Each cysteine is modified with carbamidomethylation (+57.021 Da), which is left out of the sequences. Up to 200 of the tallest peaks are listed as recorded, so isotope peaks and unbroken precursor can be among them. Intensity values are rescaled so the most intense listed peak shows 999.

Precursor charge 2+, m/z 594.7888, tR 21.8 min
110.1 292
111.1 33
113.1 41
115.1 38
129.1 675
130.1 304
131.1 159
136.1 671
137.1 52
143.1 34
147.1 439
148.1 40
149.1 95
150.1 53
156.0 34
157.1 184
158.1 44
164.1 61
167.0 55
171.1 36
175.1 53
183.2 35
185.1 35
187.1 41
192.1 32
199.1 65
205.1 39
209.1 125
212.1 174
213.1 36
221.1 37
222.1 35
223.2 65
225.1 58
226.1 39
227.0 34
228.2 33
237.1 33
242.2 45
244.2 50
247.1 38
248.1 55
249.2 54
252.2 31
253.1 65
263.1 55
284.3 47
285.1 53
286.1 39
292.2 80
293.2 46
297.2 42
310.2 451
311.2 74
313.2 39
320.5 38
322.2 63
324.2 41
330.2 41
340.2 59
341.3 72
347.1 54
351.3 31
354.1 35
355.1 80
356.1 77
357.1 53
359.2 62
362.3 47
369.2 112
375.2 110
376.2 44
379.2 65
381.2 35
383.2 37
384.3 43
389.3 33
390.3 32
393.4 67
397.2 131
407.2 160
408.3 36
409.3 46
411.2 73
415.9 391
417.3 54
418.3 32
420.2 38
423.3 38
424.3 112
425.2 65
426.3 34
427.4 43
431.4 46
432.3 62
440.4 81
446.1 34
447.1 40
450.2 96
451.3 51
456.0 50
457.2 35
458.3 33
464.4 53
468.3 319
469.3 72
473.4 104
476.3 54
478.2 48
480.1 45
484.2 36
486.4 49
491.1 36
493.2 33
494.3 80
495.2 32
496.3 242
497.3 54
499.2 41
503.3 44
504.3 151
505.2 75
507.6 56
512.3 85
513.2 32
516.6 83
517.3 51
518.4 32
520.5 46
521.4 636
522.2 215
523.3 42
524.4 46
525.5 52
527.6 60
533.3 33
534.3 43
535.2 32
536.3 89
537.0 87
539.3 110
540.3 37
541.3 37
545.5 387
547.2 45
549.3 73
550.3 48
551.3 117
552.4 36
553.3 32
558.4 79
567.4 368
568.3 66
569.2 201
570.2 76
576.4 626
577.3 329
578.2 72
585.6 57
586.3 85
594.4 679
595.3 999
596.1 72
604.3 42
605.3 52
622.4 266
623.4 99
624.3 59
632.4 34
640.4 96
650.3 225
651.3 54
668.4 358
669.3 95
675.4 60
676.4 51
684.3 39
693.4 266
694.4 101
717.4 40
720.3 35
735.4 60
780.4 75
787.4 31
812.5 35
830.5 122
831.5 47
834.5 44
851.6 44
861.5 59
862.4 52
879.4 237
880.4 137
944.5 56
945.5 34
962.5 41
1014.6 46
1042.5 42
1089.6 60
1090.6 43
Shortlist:
#1 VGSDHATPNYK	near certain, 99%
Mods: none; Molecular formula: C51H77N15O18; Error: +5.0 ppm; Cleavages seen: 10 of 10; Protein: Acetyl-CoA carboxylase, putative (Tb08.10K10.720, Q57YR7); Species: Trypanosoma brucei
Fragment matches: 110.1 immonium H | 129.1 a2 | 136.1 immonium Y | 147.1 y1 | 157.1 b2 | 244.2 b3 | 292.2 y2-H2O | 310.2 y2 | 341.3 b4-H2O | 359.2 b4 | 415.9 y7++ | 424.3 y3 | 473.4 y8++ | 478.2 b5-H2O | 496.3 b5 | 497.3 b5 iso1 | 503.3 y4-H2O | 504.3 y4-NH3 | 521.4 y4 | 522.2 y4 iso1 | 545.5 y10++ | 549.3 b6-H2O | 567.4 b6 | 568.3 b6 iso1 | 605.3 y5-NH3 | 622.4 y5 | 623.4 y5 iso1 | 650.3 b7-H2O | 651.3 b7-H2O iso1 | 668.4 b7 | 669.3 b7 iso1 | 675.4 y6-H2O | 693.4 y6 | 694.4 y6 iso1 | 812.5 y7-H2O | 830.5 y7 | 831.5 y7 iso1 | 879.4 b9 | 880.4 b9 iso1 | 1042.5 b10 | 1089.6 y10 | 1090.6 y10 iso1

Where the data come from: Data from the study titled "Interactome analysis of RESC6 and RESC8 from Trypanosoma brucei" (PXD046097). Sample origin: Trypanosoma brucei. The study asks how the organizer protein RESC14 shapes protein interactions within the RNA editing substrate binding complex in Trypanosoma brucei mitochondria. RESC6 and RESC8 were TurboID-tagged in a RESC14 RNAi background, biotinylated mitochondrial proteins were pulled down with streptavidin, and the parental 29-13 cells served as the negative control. Sample conditions: strain: procyclic form 29-13; material: mitochondrial extract; extract: streptavidin pulldown of biotinylated proteins; genotype: RESC8-TurboID, RESC14 RNAi. Enzymatic digestion was performed using trypsin. The fragmentation method was HCD, and the measurements were made on Orbitrap Fusion Lumos. Fragment m/z values are accurate only to about 0.5.